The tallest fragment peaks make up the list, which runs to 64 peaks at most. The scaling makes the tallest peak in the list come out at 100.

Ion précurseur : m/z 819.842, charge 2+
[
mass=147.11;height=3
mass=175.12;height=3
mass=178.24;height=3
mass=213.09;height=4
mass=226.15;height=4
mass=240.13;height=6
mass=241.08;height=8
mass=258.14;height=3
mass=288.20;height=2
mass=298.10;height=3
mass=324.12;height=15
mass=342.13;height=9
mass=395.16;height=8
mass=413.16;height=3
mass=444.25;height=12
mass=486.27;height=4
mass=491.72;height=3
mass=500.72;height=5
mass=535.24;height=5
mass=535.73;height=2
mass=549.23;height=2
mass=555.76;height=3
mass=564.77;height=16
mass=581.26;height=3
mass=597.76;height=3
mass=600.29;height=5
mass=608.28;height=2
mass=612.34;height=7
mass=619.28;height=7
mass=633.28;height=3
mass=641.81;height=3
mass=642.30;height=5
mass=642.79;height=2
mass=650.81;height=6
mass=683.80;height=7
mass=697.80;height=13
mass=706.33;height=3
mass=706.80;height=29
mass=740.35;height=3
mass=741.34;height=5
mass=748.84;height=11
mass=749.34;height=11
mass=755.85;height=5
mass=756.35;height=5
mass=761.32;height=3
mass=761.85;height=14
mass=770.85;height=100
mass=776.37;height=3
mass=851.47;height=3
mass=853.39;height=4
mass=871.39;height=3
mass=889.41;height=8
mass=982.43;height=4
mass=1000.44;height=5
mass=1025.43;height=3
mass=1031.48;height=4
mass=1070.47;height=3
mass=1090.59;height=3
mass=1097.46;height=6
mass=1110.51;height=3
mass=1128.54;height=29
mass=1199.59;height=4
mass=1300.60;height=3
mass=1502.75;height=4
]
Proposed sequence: S(ph)ET(ph)APAAPAAPAPAEK
Reliability: 60%
Close rivals: EKQEHTSPC(cam)WT(ph)R (prob. 10%); another sequence or form (prob. 30%)
What each peak is for the leading candidate: y1 at 147.11, y4 at 444.25, y6 at 612.34, y9 at 851.47, y12 at 1090.59, y2-H2O at 258.14, b12-H3PO4 at 1097.46, parent-H3PO4++ at 770.85, internal-APA at 240.13

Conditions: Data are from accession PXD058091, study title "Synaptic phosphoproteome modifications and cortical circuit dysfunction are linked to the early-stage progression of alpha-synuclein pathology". The analysed material came from Mus musculus. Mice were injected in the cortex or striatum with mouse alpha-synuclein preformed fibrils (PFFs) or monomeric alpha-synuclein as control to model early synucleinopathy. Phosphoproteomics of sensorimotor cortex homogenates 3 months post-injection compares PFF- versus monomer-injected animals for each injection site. Sample details: strain: C57; material: sensorimotor cortex homogenate; treatment: alpha-synuclein preformed fibrils; time: 3 months post-injection; extract: phosphopeptide enrichment (PolyMAC). Digested with trypsin. Instrument used: Orbitrap Fusion Lumos. Fragmentation used: HCD.